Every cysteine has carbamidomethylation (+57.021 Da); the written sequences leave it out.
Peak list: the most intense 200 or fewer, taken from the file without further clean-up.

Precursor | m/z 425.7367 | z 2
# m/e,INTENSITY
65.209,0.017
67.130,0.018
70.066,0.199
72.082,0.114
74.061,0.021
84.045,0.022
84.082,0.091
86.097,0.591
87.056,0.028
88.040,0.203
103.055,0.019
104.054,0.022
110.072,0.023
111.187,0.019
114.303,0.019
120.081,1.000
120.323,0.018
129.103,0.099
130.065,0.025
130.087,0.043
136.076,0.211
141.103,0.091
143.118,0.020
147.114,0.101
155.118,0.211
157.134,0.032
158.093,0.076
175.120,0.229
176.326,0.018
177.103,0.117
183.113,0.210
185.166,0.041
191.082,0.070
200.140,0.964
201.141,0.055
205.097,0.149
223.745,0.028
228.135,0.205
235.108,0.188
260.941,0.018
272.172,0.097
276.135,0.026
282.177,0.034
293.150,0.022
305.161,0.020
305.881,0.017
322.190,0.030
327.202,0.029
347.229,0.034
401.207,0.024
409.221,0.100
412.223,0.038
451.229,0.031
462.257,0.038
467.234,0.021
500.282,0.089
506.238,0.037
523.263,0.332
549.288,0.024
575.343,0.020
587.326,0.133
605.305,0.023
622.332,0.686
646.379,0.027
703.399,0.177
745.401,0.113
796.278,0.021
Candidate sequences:
#1 FGAIDTVK | 99%
Mods: none | Molecular formula: C39H63N9O12 | Monoisotopic mass: 849.4596 Da | Share of listed intensity explained: 37% | Backbone bonds with an ion: 6 of 7 | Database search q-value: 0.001 | Observed mass: 849.459 Da | Residues whose order the peaks leave open: T6-V7
Fragment matches: y1 147.114, y3 347.229, y4 462.257, y5 575.343, y6 646.379, y7 703.399, b2 205.097, b3 276.135, y1-H2O 129.103, y1-NH3 130.087, a2 177.103, internal AIDT 401.207, imm(V) 72.082, imm(T) 74.061, imm(K-NH3) 84.082, imm(L/I) 86.097, imm(D) 88.040, imm(F) 120.081

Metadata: Sample from Verticillium dahliae JR2. The study characterises the four velvet proteins of the plant-pathogenic fungus Verticillium dahliae (Vel1, Vel2, Vel3, Vos1) in development, secondary metabolism and tomato infection. For the proteomics part, GFP-tagged velvet proteins were affinity-purified from vegetative mycelium with GFP-Trap beads and compared with free GFP and wild-type controls to find interaction partners. Sample conditions: strain: JR2; material: mycelium; medium: potato dextrose medium; time: 72 h growth; extract: GFP-Trap affinity pull-down. Enzyme used for proteolysis: trypsin. Mass spectrometer: Q Exactive HF. Fragment peaks have been charge-reduced to 1+ wherever their charge could be determined.